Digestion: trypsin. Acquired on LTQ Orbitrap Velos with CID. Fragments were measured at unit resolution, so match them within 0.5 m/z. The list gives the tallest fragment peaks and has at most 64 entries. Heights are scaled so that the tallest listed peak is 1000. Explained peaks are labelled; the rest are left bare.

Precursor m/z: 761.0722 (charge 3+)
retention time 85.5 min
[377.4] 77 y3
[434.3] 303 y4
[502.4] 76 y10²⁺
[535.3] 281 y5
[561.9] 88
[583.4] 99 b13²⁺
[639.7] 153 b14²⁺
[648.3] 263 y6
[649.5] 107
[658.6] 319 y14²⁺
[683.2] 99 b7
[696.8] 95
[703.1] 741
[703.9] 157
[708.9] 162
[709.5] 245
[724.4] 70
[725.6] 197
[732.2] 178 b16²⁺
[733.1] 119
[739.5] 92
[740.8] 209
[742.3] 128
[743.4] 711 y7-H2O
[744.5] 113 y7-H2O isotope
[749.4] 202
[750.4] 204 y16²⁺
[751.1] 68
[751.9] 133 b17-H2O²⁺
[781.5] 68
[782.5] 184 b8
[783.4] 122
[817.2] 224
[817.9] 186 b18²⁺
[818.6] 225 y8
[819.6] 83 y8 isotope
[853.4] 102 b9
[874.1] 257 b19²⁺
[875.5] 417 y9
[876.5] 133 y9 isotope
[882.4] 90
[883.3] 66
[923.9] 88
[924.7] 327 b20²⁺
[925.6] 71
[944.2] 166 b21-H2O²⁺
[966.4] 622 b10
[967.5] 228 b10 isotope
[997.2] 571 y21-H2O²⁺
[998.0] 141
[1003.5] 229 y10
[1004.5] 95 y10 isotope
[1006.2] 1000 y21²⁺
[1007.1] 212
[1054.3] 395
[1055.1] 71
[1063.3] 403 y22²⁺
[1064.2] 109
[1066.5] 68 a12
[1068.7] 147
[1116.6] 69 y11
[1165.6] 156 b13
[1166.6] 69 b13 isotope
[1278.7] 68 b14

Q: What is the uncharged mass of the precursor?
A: Taking the proton mass 1.00728 off the m/z and then multiplying by 3 gives 2280.195 Da.

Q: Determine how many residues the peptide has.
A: Residues: 24.

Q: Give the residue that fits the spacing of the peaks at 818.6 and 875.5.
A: The gap is 56.9, which matches glycine (G), residue mass 57.0.

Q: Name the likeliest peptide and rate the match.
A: GVNPDEAVAIGAAIQGGILTGETK
Match probability: 99%

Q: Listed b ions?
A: b7, b8, b9, b10, b13, b14, b16, b18, b19 and b20.

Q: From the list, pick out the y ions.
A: y3, y4, y5, y6, y8, y9, y10, y11, y14, y16, y21 and y22.

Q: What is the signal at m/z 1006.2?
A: mz=1006.2; ion=y21²⁺; description=the last 21 residues (PDEAVAIGAAIQGGILTGETK), charge 2+